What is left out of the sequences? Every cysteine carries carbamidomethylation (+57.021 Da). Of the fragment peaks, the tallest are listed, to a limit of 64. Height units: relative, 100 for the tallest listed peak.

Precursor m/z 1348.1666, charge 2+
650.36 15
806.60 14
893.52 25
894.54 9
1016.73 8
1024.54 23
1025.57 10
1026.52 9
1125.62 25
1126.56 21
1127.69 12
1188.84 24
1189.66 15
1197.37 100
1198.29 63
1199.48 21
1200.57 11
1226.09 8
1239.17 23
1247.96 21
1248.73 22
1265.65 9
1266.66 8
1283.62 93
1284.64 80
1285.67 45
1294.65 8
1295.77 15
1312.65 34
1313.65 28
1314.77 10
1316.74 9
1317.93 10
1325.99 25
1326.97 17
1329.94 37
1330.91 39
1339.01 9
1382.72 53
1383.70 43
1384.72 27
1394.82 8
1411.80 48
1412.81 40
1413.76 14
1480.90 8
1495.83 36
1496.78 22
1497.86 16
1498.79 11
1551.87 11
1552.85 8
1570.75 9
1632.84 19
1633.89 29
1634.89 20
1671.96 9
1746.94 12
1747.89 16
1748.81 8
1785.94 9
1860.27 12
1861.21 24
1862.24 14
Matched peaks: 650.36 is y5, 806.60 is y7, 893.52 is y8, 894.54 is y8 isotope, 1016.73 is y19²⁺, 1024.54 is y9, 1025.57 is y9 isotope, 1125.62 is y10, 1126.56 is y10 isotope, 1197.37 is y22²⁺, 1247.96 is y23²⁺, 1265.65 is y12-H2O, 1283.62 is y12, 1284.64 is y12 isotope, 1294.65 is b12-H2O, 1295.77 is b12-NH3, 1312.65 is b12, 1313.65 is b12 isotope, 1339.01 is precursor-H2O²⁺, 1382.72 is y13, 1383.70 is y13 isotope, 1394.82 is b13-NH3, 1411.80 is b13, 1412.81 is b13 isotope, 1480.90 is b14-H2O, 1495.83 is y14, 1496.78 is y14 isotope, 1551.87 is b15-H2O, 1632.84 is y15, 1746.94 is y16, 1747.89 is y16 isotope
Plausible peptides:
- LSTPTYGDLNHLVSATMSGVTTCLR at M+1 - 90%
PTMs: only the fixed ones
Chemical formula: C114H188N32O39S2
Calculated monoisotopic mass: 2693.3153 Da
Share of listed intensity explained: 58%
Cleavages seen: 13 of 24

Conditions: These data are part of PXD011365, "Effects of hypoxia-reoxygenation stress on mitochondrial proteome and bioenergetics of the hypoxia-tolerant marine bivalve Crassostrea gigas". Organism: Magallana gigas. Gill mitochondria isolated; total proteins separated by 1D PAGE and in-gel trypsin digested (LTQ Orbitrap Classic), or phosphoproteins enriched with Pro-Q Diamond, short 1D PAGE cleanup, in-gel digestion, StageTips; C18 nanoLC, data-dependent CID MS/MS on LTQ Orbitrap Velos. Experimental condition: material: gill mitochondria; extract: phosphoprotein-enriched mitochondrial proteins. Protease: trypsin. Fragment tolerance: 0.5 m/z.